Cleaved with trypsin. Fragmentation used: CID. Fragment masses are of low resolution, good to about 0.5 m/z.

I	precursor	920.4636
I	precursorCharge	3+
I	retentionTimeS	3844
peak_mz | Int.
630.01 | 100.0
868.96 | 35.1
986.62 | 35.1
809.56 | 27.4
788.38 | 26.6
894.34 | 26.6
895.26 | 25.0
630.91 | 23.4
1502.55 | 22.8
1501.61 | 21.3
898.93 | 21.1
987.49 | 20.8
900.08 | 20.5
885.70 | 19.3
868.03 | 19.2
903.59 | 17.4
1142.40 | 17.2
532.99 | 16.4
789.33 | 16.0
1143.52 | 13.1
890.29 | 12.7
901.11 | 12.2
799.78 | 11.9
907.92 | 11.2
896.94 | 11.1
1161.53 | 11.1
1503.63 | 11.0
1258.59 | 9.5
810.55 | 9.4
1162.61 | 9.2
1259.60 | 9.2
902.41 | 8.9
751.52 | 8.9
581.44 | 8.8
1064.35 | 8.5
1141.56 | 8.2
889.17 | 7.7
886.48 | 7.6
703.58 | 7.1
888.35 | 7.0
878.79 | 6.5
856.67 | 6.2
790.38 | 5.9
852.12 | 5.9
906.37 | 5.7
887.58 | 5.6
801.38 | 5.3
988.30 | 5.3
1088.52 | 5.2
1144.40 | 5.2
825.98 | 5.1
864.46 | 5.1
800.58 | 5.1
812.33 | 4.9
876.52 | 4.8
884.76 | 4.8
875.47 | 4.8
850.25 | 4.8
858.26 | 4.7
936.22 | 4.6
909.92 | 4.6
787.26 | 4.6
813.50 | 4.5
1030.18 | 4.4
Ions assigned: y_9 1064.35, y_9++ 532.99, y_10 1161.53, y_10++ 581.44, y_11 1258.59, y_11++ 630.01, y_12++ 703.58, y_14++ 809.56, y_17++ 986.62, b_6 788.38, b_9 1142.40, b_12 1501.61, b_12++ 751.52, b_13++ 799.78, b_15++ 896.94, b_6 13C 789.33, b_9 13C 1143.52, y_10 13C 1162.61, y_11 13C 1259.60
Candidate: [Carbamidomethyl]-VREAFQPQEPDFPPPPPDLEQLR (doubtful, 25%); VRE[Carbamidomethyl]AFQPQEPDFPPPPPDLEQLR (doubtful, 5%)
The doubt is over which residue is modified.